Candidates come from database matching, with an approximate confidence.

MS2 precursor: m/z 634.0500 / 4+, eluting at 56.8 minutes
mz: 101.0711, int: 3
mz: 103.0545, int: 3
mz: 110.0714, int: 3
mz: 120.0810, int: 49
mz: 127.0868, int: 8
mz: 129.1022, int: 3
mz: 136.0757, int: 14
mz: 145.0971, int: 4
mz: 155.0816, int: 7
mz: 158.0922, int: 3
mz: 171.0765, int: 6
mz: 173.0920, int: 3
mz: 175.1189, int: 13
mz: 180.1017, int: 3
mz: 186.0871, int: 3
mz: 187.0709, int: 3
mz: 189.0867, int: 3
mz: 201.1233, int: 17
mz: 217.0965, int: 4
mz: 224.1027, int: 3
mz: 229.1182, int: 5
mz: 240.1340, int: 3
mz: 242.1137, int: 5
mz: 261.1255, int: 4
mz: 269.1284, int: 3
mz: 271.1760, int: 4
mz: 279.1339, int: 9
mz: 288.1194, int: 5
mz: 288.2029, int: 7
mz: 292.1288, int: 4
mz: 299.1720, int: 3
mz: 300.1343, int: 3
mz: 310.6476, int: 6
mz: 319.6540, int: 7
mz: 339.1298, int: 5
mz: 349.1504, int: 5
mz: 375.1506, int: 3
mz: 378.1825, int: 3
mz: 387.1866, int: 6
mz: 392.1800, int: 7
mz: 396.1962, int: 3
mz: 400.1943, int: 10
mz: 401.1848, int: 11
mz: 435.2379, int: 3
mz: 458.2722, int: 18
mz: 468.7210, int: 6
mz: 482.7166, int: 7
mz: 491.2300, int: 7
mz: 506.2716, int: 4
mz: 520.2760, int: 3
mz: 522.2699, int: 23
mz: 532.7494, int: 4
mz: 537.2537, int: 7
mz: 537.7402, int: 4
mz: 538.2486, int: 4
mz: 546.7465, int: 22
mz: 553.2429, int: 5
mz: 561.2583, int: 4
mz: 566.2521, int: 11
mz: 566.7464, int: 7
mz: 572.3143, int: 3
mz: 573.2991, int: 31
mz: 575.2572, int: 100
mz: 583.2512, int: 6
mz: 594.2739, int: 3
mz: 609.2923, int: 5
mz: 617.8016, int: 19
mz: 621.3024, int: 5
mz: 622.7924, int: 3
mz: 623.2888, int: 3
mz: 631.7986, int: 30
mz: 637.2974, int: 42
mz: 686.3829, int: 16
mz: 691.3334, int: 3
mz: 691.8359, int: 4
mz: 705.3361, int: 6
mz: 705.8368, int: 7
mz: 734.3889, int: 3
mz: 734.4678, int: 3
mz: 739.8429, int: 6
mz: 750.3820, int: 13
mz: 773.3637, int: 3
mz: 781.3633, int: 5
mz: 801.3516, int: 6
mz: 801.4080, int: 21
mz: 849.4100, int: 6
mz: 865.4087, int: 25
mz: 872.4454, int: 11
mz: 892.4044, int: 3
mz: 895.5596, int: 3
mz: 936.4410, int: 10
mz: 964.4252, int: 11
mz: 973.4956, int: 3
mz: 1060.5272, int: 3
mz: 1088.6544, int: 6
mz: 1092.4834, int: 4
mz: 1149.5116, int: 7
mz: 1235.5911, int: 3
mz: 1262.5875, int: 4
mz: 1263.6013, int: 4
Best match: RQDHTYYQGLFSTADLDSM(+15.99)LR
Probability: 99%
PTMs: oxidation on M19
Elemental formula: C109H165N31O37S
Bonds covered: 17 of 20
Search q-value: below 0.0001
Protein match: Ribosomal oxygenase 1 (RIOX1, Q9H6W3)
Precursor neutral mass: 2532.171 Da
Residues whose order the peaks leave open: R1-D3, S12-T13
Labelled peaks:
imm Q 101.0711
imm H 110.0714
imm F 120.0810
imm Y 136.0757
internal TA-CO 145.0971
internal TA-H2O 155.0816
y1-NH3 158.0922
internal ST-H2O 171.0765
internal TA 173.0920
y1 175.1189
internal QG 186.0871
internal AD 187.0709
internal ST 189.0867
internal DL-CO 201.1233
internal DL 229.1182
internal M(+15.99)L 261.1255
b4++ 269.1284
y2-NH3 271.1760
internal TAD 288.1194
y2 288.2029
internal YQ 292.1288
internal QGL 299.1720
b5-H2O++ 310.6476
b5++ 319.6540
internal YQG 349.1504
internal STAD 375.1506
b6-H2O++ 392.1800
b3 400.1943
b6++ 401.1848
y3 435.2379
y4-CH4SO 458.2722
y8++ 468.7210
b7++ 482.7166
y4 522.2699
b4 537.2537
b8-H2O++ 537.7402
b8++ 546.7465
b9-H2O++ 566.2521
b9-NH3++ 566.7464
y5-CH4SO 573.2991
b9++ 575.2572
b10-H2O++ 622.7924
b10-NH3++ 623.2888
b10++ 631.7986
y5 637.2974
y6-CH4SO 686.3829
b11++ 705.3361
b11++ iso1 705.8368
b12-H2O++ 739.8429
y6 750.3820
y7-CH4SO 801.4080
y7 865.4087
y8-CH4SO 872.4454
b15++ 892.4044
y8 936.4410
b7 964.4252
y9-CH4SO 973.4956
y10-CH4SO 1060.5272
b8 1092.4834
b9 1149.5116
b10 1262.5875
b10 iso1 1263.6013

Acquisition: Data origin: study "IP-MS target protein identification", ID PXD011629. Sample details: material: SDS-PAGE gel band of immunoprecipitate; treatment: immunoprecipitation with monoclonal antibody; extract: antibody pull-down, in-gel digest. Protease: trypsin. Acquired with HCD fragmentation.